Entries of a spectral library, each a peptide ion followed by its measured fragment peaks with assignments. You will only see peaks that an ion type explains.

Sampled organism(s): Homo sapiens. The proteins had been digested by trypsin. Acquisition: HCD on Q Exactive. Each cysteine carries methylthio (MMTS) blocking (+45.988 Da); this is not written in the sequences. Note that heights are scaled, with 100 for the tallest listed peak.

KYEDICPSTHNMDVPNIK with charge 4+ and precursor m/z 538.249
ion at 260.20, 17 y2+
ion at 325.19, 23 int(PNI)
ion at 374.24, 13 y3+
ion at 403.20, 19 b3-H2O+
ion at 408.14, 21 int(YED)
ion at 421.21, 29 b3+
ion at 471.29, 100 y4+
ion at 498.18, 14 int(HNMD)
ion at 518.22, 15 b4-H2O+
ion at 536.23, 67 b4+
ion at 570.36, 28 y5+
ion at 621.32, 29 a5+
ion at 631.31, 13 b5-H2O+
ion at 649.32, 60 b5+
ion at 676.84, 16 y12++
ion at 677.34, 16 y12++ iso1
ion at 685.39, 15 y6+
ion at 816.43, 15 y7+
ion at 930.48, 16 y8+
Est. probability: 99%